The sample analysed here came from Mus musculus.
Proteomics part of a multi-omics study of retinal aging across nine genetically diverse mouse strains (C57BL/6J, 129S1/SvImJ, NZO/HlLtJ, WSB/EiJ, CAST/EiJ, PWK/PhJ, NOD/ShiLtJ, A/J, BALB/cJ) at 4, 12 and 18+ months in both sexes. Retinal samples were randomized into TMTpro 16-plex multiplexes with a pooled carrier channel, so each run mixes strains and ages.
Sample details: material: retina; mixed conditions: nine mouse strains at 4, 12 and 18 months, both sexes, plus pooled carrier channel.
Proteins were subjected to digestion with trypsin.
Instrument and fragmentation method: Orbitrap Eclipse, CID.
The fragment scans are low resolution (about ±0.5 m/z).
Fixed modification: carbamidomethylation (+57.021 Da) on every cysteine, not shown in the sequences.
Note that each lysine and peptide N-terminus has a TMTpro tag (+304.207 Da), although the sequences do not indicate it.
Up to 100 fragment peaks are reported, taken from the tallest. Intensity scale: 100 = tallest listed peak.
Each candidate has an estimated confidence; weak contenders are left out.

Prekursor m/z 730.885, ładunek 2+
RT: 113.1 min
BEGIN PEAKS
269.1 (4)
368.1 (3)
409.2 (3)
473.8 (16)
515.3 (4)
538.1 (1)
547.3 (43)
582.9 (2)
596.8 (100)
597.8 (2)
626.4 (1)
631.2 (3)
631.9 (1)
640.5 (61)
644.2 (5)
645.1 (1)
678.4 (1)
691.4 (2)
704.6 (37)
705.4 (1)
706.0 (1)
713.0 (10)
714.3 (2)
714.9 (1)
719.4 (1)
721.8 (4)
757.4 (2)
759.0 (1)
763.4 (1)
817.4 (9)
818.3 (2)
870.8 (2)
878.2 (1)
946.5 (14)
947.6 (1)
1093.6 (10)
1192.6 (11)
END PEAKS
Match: NEGVIEFVSY 99%
Formula: C61[13C]7H102N12[15N]2O21
Monoisotopic mass: 1459.7520 Da
Bond coverage: 5 of 9
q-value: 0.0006
From protein: Serine/arginine-rich splicing factor 4 (Srsf4, Q8VE97)
Location: 141-150
Taxon: Mus musculus
Neutral mass: 1459.755 Da
Stretches of unproven order: N1-V4, S9-Y10
Assignments:
| m/z | ion |
|---|---|
| 269.1 | y2 |
| 368.1 | y3 |
| 515.3 | y4 |
| 644.2 | y5 |
| 704.6 | b4 |
| 817.4 | b5 |
| 946.5 | b6 |
| 1093.6 | b7 |
| 1192.6 | b8 |
| 721.8 | parent-H2O++ |
| 645.1 | y5 isotope |
| 705.4 | b4 isotope |
| 818.3 | b5 isotope |
| 947.6 | b6 isotope |